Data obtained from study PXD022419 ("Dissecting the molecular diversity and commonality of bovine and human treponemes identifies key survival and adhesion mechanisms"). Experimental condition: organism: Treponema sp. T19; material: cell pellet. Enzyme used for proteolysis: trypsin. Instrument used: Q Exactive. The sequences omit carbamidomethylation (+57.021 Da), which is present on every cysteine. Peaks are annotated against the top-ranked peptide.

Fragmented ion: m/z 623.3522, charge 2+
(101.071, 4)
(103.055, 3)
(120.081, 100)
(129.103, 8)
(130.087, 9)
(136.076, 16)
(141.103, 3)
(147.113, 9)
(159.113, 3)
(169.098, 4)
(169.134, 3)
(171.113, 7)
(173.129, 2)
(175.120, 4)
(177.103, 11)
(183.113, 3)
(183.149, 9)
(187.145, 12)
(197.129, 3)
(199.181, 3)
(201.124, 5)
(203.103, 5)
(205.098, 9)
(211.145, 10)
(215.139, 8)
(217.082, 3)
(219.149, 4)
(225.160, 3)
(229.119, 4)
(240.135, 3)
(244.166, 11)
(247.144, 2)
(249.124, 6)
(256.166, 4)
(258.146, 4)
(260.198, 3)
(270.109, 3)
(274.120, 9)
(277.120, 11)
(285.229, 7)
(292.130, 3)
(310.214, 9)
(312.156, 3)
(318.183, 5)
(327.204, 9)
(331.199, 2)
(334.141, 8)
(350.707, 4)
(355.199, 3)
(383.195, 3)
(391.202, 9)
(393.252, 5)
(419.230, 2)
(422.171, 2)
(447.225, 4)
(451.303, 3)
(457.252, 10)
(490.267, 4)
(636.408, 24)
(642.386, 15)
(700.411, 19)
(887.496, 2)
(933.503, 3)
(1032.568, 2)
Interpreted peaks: {"147.11": "y1", "244.17": "y2", "391.20": "y3", "490.27": "y4", "700.41": "y6", "350.71": "y6^2", "171.11": "b2", "318.18": "b3", "447.23": "b4", "129.10": "y1-H2O", "130.09": "y1-NH3", "327.20": "y3-CH4SO", "636.41": "y6-CH4SO", "419.23": "a4", "310.21": "VPL internal", "334.14": "GFE internal", "457.25": "PLVM[Oxidation] internal", "120.08": "imm. F"}
Potential peptides:
1. LGFEVPLVM[Oxidation]PK, very strong
Mods: oxidation on M9; Calculated monoisotopic mass: 1244.6839 Da; Precursor mass error: +4.8 ppm; Explained intensity: 52%; Backbone bonds with an ion: 8 of 10; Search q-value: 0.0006; Source protein: Alcohol dehydrogenase iron-type/glycerol dehydrogenase GldA domain-containing protein (HMPREF9195_02382, A0AA87TDX6); Residues: 161-171; Precursor neutral mass: 1244.690 Da; Order taken from the database: L1-G2, P6-L7